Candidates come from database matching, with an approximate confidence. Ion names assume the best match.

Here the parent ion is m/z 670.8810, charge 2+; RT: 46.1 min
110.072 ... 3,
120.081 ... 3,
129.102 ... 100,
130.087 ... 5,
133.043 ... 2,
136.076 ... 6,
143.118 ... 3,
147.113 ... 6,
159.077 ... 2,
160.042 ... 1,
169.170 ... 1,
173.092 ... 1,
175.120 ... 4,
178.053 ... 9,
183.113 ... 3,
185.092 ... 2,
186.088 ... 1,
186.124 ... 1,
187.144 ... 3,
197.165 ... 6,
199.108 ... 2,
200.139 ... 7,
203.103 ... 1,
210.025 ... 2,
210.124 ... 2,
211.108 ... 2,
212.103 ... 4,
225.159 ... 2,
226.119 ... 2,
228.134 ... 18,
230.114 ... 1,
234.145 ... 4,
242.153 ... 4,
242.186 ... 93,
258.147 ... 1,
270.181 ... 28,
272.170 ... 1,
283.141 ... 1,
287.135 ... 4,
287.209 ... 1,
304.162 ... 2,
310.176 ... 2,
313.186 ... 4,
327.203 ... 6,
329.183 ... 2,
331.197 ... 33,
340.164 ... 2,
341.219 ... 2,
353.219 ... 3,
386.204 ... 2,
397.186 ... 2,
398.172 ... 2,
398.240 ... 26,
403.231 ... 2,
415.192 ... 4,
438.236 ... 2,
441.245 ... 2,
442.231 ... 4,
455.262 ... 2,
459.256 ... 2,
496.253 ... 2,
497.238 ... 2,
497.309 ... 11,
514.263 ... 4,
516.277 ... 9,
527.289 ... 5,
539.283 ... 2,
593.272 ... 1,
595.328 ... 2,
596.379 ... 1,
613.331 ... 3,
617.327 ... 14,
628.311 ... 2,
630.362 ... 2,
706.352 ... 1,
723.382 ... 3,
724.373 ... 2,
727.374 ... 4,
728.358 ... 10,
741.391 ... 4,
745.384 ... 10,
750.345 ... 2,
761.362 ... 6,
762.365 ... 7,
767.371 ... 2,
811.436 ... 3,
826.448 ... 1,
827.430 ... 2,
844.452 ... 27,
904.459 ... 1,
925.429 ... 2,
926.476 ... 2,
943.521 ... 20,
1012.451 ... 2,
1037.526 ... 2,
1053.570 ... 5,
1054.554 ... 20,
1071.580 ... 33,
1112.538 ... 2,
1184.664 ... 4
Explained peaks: a1 = 129.102; a2 = 242.186; y3 = 331.197; y10 = 1071.580; b2 = 270.181; y8 = 844.452; b3 = 398.240; y9 = 943.521; y10-NH3 = 1054.554; QV internal = 228.134; y6 = 617.327; b4 = 497.309; y7 = 745.384; y7-NH3 = 728.358; y5 = 516.277; QV-CO internal = 200.139; y1 = 147.113; QVV internal = 327.203; y10-H2O = 1053.570; y10-H2O^2 = 527.289; y1-NH3 = 130.087; y11 = 1184.664; QTG internal = 287.135; QTGQ internal = 415.192; y3-H2O = 313.186; y4-NH3 = 442.231; y2 = 234.145; QT-H2O internal = 212.103; y7-H2O = 727.374; y4 = 459.256; IQV internal = 341.219; y4-H2O = 441.245; PS internal = 185.092; y8-NH3 = 827.430; QVVQ internal = 455.262; TG internal = 159.077; QP internal = 226.119; VQTG internal = 386.204; VQT internal = 329.183; QT internal = 230.114; GQ internal = 186.088; GQP internal = 283.141; b5 = 596.379; y8-H2O = 826.448
Likeliest peptide: (cam)-VIQVVQTGQPSK (0.85)
Modifications: carbamidomethylation on the N-terminus
Mass error: +1.1 ppm
Share of listed intensity explained: 79%
Source protein: SHSP domain-containing protein (GEV33_012672, A0A8J6H942)
Location: 159-170
Measured neutral mass: 1339.747 Da
Stretches of unproven order: none

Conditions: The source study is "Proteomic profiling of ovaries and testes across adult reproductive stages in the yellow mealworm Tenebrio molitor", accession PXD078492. Species of origin: Tenebrio molitor. Experimental condition: material: ovary; time: 1 days post-eclosion. Proteolysis: trypsin. The instrument in this experiment was Q Exactive HF; ions were fragmented by HCD.